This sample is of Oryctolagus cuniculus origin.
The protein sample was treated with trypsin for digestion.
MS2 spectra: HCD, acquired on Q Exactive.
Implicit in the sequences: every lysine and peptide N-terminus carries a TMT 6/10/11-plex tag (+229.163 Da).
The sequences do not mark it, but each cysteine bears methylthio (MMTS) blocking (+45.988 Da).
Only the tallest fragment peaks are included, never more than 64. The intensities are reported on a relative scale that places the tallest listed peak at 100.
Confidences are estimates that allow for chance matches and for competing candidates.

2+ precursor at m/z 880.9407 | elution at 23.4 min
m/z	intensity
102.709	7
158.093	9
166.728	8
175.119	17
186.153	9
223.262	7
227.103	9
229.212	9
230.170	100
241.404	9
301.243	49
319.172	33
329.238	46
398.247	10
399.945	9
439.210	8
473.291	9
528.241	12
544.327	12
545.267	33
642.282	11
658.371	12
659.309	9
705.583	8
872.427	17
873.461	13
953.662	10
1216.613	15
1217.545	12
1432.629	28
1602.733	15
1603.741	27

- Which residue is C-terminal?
  Arginine (R)

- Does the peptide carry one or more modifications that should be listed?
  No.

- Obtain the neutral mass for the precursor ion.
  By the relation M = (m/z − 1.00728) × 2, M is 1759.867 Da.

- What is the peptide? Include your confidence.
  VSGANSQQTNPESGR (prob. 99%)

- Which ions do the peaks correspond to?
  - 158.093: y(1)-17
- 175.119: y(1)
- 227.103: int. PE
- 230.170: intact tag
- 301.243: a(1)
- 319.172: y(3)
- 329.238: b(1)
- 473.291: b(3)
- 528.241: y(5)-17
- 544.327: b(4)
- 545.267: y(5)
- 642.282: y(6)-17
- 658.371: b(5)
- 659.309: y(6)
- 872.427: p-17^2+
- 873.461: b(7)
- 1216.613: b(10)
- 1217.545: y(11)
- 1432.629: y(14)

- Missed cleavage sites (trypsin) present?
  There are none.

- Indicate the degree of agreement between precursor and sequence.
  Using the theoretical m/z of 880.9399, one obtains an error of +0.9 ppm.